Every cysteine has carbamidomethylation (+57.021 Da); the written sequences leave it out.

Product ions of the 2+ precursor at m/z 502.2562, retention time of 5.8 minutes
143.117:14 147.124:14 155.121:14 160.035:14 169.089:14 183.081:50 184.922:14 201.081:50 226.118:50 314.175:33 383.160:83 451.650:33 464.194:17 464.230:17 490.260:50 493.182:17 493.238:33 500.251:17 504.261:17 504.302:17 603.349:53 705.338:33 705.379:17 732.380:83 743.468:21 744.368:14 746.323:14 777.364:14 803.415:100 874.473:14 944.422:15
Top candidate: EAAELANSAK
Estimated confidence: firm
Formula: C41H70N12O17 | Calculated monoisotopic mass: 1002.4982 Da | Matched intensity: 40% | Cleavages seen: 5 of 9 | Precursor neutral mass: 1002.498 Da | Residues the ladder does not order: A6-K10
Ions assigned: y_5 = 490.260, y_6 = 603.349, y_7 = 732.380, y_8 = 803.415, y_9 = 874.473, b_4-H2O = 383.160

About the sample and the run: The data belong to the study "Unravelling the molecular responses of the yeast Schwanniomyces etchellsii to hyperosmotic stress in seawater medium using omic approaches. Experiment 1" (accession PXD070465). Sample details: organism: Schwanniomyces etchellsii; strain: CECT 11406; material: yeast cells. For digestion, trypsin was used. Analysis was carried out on TripleTOF 6600+.